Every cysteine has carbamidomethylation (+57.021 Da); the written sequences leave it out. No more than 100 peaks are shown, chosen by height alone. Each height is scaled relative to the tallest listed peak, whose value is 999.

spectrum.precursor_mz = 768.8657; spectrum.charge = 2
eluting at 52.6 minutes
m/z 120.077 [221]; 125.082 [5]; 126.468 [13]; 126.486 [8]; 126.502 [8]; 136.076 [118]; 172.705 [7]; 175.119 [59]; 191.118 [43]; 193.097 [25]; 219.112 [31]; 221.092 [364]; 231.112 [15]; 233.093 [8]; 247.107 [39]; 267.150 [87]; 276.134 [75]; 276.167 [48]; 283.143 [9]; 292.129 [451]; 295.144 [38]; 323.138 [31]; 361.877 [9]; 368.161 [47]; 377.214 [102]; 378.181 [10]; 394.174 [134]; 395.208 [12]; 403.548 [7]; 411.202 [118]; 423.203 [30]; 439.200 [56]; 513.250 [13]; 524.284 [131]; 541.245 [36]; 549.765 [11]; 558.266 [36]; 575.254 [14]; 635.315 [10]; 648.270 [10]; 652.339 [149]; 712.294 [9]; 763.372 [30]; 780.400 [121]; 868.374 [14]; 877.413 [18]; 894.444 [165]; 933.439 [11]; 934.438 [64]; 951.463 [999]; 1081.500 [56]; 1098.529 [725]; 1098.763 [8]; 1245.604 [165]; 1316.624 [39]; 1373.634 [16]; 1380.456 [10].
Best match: YGAFFGNQQFTTR
Estimated probability: 99%
Lower-ranked matches: none close
Share of listed intensity explained: 86% | Protein match: Rhamnogalacturonase A/B/Epimerase-like pectate lyase domain-containing protein (SMACR_09511, A0A8S8ZC93) | Residues: 406-418 | Species: Sordaria macrospora | Measured neutral mass: 1535.717 Da | Order not shown by the fragments: Y1-G2
Ions assigned:
136.076: immonium Y
175.119: y1
191.118: int(AF-28)
193.097: a2
219.112: int(AF)
221.092: b2
267.150: int(FF-28)
276.134: int(QF)
276.167: y2
292.129: b3
295.144: int(FF)
377.214: y3
411.202: a4
423.203: int(GAFF)
439.200: b4
524.284: y4
549.765: y9(2+)
635.315: y5-17
652.339: y5
763.372: y6-17
780.400: y6
868.374: b8-17
877.413: y7-17
894.444: y7
933.439: y8-18
934.438: y8-17
951.463: y8
1081.500: y9-17
1098.529: y9
1245.604: y10
1316.624: y11

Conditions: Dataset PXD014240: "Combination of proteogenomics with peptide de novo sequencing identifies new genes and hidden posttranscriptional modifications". Sampled organism(s): Sordaria macrospora. Sample conditions: strain: R19027 (wild type); genotype: wild type; genome: PRJNA391581; material: mycelium; time: 7 days; medium: BMM liquid medium; method: trypsin digestion, pH 8. Protease for the digest: trypsin.